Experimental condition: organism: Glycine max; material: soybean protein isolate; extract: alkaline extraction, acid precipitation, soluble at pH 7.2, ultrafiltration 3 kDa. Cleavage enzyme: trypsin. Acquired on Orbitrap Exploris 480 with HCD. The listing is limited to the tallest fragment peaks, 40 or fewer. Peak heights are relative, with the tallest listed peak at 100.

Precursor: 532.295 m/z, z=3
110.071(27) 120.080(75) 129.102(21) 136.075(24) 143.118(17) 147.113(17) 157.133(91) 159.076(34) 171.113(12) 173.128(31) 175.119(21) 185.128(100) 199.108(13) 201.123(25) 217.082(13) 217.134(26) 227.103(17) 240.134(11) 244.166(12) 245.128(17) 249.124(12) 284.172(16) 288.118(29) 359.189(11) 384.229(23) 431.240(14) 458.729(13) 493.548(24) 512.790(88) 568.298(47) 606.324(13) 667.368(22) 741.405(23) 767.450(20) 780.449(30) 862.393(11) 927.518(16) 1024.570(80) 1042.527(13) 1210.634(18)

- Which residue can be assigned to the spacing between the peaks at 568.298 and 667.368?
  The interval measures 99.070 and matches valine (V), residue mass 99.068.

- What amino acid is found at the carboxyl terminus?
  That is lysine (K).

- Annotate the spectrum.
  immonium H (110.071), immonium F (120.080), y1-H2O (129.102), internal-AV-CO (143.118), y1 (147.113), a2 (157.133), internal-TG (159.076), internal-AV (171.113), internal-VT-CO (173.128), b2 (185.128), internal-EP-CO (199.108), internal-VT (201.123), internal-PF-CO (217.134), internal-EP (227.103), internal-PF (245.128), y2 (284.172), internal-TGE (288.118), y3 (431.240), y8^2 (512.790), y4 (568.298), y5 (667.368), internal-PFLVHF (741.405), y6 (780.449), y7 (927.518), y8 (1024.570), y10 (1210.634)

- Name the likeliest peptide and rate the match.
  LAVTGEPFLVHFHK
Reliability: confident, 99%
Also possible: -

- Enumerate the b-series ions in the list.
  b2.

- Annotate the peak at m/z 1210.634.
  The annotation at m/z 1210.634 is y10, which stands for the last 10 residues (GEPFLVHFHK), charge 1+.